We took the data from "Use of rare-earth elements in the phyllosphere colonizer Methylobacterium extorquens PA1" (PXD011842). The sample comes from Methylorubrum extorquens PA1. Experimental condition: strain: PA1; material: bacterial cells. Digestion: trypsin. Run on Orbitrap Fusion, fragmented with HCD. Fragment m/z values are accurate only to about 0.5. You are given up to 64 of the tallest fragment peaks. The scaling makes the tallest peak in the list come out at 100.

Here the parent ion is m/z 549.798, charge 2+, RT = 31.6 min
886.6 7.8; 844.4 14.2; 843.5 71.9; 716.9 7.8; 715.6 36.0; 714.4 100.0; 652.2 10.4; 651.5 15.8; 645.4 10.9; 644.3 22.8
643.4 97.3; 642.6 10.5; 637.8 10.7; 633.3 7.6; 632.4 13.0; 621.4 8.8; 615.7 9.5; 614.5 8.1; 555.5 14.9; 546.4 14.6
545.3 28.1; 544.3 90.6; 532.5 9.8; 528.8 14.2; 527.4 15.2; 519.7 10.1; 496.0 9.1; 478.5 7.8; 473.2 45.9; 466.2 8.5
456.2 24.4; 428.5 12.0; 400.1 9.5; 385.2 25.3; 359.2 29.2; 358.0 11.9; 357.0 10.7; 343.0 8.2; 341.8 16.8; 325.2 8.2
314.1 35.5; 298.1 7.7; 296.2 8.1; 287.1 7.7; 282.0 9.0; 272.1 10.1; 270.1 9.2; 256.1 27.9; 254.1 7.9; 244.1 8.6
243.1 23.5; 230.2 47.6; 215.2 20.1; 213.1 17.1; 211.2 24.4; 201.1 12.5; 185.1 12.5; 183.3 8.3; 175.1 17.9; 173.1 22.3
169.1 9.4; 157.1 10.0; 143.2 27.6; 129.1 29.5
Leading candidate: AALEAVANPSR, probability 0.99
Mods: none; Elemental formula: C46H79N15O16; Share of listed intensity explained: 51%; Neutral mass: 1097.581 Da
Peak labels: 714.4: y7 | 643.4: y6 | 544.3: y5 | 843.5: y8 | 473.2: y4 | 715.6: y7 M+1 | 359.2: y3 | 545.3: y5 M+1 | 256.1: b3 | 143.2: b2 | 385.2: b4 | 456.2: b5 or y4-NH3 | 644.3: y6 M+1 | 175.1: y1 | 844.4: y8 M+1 | 157.1: y1-H2O